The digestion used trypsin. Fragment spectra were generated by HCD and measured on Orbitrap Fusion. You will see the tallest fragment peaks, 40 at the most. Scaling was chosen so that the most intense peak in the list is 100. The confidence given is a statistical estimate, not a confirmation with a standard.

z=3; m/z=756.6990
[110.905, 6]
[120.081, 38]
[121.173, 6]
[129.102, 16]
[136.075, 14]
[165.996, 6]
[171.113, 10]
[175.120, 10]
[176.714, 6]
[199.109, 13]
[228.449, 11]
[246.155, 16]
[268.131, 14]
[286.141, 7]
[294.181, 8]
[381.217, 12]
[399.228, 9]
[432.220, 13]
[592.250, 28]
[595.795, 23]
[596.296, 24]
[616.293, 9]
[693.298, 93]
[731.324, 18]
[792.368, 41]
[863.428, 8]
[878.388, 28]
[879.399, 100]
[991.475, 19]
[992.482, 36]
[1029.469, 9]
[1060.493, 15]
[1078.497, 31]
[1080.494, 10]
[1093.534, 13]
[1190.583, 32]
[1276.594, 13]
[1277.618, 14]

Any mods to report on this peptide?
Yes, it carries carbamidomethylation on C17.

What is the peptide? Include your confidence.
{"SKDDAVDFLSPTLSVTC(cam)GEAR": "99%"}

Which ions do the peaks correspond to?
  879.399 y8
  693.298 y6
  792.368 y7
  120.081 imm(F)
  992.482 y9
  1190.583 y11
  1078.497 b10
  878.388 b8
  592.250 y5
  596.296 y11^2 iso1
  595.795 y11^2
  991.475 b9
  731.324 b7
  246.155 y2
  1060.493 b10-H2O
  1277.618 y12
  1093.534 y10
  432.220 y4
  1276.594 b12
  199.109 b2-NH3
  175.120 y1
  171.113 int(AV)
  616.293 b6
  286.141 int(DAV)

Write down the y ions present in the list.
y1, y2, y4, y5, y6, y7, y8, y9, y10, y11 and y12.